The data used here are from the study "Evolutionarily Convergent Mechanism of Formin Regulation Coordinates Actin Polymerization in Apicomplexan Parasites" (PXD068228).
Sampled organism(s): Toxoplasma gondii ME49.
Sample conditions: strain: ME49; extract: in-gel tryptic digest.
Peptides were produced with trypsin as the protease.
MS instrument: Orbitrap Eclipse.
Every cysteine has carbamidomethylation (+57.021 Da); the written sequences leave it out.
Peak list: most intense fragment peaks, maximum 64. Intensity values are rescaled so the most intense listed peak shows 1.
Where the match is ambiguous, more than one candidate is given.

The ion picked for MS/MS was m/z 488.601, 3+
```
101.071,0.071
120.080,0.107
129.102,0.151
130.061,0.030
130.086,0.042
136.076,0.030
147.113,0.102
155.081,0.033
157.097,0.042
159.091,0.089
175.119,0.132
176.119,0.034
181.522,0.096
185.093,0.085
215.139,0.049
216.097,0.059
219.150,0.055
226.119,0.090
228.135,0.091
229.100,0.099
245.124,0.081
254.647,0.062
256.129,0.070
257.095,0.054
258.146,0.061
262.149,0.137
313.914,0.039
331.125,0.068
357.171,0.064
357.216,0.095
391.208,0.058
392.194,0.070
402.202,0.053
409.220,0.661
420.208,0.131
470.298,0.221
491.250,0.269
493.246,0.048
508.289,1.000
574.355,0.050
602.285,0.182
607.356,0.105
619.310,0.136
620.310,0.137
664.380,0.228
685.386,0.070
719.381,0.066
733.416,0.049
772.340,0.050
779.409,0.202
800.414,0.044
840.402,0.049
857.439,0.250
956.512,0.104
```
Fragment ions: 175.119 = y1 +R, 262.149 = y2 +S, 409.220 = y3 +F, 508.289 = y4 +V, 254.647 = y4²⁺, 607.356 = y5 +V, 664.380 = y6 +G, 779.409 = y7 +D, 258.146 = b2 +KE, 357.216 = b3 +V, 470.298 = b4 +L, 685.386 = b6 +SQ, 800.414 = b7 +D, 857.439 = b8 +G, 956.512 = b9 +V, 245.124 = y2-NH3, 391.208 = y3-H2O, 392.194 = y3-NH3, 840.402 = b8-NH3, 129.102 = internal GV-CO, 157.097 = internal GV, 216.097 = internal SQ, 331.125 = internal SQD, 101.071 = immonium Q, 120.080 = immonium F
Shortlist:
- KEVLSQDGVVFSR - secure
Modified residues: none
Calculated monoisotopic mass: 1462.7780 Da
Bond coverage: 10 of 12
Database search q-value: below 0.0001
Stretches of unproven order: K1-E2, S5-Q6